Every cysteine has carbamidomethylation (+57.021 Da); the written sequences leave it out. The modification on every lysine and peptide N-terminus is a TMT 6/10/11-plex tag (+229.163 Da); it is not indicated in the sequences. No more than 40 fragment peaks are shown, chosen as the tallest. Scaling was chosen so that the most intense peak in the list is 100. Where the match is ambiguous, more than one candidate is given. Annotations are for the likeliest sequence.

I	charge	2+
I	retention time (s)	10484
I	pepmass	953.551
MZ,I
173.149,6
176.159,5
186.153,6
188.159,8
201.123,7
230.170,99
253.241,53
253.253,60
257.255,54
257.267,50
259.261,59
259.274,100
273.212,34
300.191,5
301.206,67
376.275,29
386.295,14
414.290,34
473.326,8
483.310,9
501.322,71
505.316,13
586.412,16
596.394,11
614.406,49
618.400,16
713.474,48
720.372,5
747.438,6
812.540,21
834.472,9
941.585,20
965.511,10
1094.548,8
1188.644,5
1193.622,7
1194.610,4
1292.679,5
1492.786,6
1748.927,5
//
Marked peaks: 376.275 [y1], 505.316 [y2], 618.400 [y3], 747.438 [y4], 834.472 [y5], 965.511 [y6], 1094.548 [y7], 1193.622 [y8], 1292.679 [y9], 301.206 [b1], 414.290 [b2], 501.322 [b3], 614.406 [b4], 713.474 [b5], 812.540 [b6], 941.585 [b7], 483.310 [b3-H2O], 596.394 [b4-H2O], 273.212 [a1], 386.295 [a2], 473.326 [a3], 586.412 [a4], 201.123 [int IS], 300.191 [int SIV], 230.170 [whole tag]
Interpretation: AISIVVEMSELEK [99%]
Modified residues: only the fixed ones; Elemental formula: C79[13C]8H150N16[15N]2O26S; Theoretical neutral mass: 1905.0898 Da; Share of listed intensity explained: 59%; Backbone bonds with an ion: 12 of 12; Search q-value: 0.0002; Protein match: Vitellogenin (MGAL_10B083961, A0A8B6F3S5); Residues: 1614-1626; Taxon: Mytilus galloprovincialis; Neutral mass: 1905.087 Da; Residues the ladder does not order: none

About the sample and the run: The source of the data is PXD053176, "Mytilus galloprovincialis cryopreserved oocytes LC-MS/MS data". The sample under study is from Mytilus galloprovincialis. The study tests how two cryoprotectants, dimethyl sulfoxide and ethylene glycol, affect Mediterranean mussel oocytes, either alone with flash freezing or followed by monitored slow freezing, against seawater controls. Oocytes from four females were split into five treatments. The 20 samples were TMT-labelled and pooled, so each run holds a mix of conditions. Sample conditions: material: oocytes; multiplexed conditions: seawater control, DMSO 1.5 M, ethylene glycol 1.5 M, each cryoprotectant with flash freezing or monitored slow freezing; fraction: 5. The digesting enzyme was trypsin. Instrument: LTQ Orbitrap Elite.